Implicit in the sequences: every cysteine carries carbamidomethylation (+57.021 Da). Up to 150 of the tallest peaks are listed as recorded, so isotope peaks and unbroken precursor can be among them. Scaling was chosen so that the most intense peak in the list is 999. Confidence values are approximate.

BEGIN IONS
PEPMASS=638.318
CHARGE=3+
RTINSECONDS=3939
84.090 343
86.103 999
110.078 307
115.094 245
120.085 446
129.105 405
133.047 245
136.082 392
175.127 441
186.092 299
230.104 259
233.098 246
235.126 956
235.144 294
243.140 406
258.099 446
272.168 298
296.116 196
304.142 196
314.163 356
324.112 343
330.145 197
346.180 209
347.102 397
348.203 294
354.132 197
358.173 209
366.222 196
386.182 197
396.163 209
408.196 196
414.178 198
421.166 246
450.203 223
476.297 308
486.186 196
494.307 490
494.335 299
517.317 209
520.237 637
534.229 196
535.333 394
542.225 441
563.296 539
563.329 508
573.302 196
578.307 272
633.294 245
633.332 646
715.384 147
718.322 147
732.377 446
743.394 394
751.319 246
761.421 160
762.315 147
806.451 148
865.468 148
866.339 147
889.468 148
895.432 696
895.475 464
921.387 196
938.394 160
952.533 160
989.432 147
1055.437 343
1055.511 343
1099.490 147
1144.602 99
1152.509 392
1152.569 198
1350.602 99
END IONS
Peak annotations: 520.237: y4, 633.332: y5 +L, 732.377: y6 +V, 895.432: y7 +Y, 1055.511: y8 +C, 1152.509: y9 +P, 1350.602: y11 +PT, 563.329: b5, 761.421: b7 +PT, 715.384: y6-NH3, 358.173: y6-NH3^2+, 743.394: b7-H2O, 535.333: a5, 718.322: internal PTPCYV
Best match: KYSAIPTPCYVLESER [0.90]
Modifications: only the fixed ones; Chemical formula: C85H133N21O27S; Monoisotopic mass: 1911.9400 Da; Order taken from the database: K1-I5, P6-T7, E13-R16

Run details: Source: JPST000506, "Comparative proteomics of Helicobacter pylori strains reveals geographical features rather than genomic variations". Conditions of this sample: organism: Helicobacter pylori. The digesting enzyme was trypsin.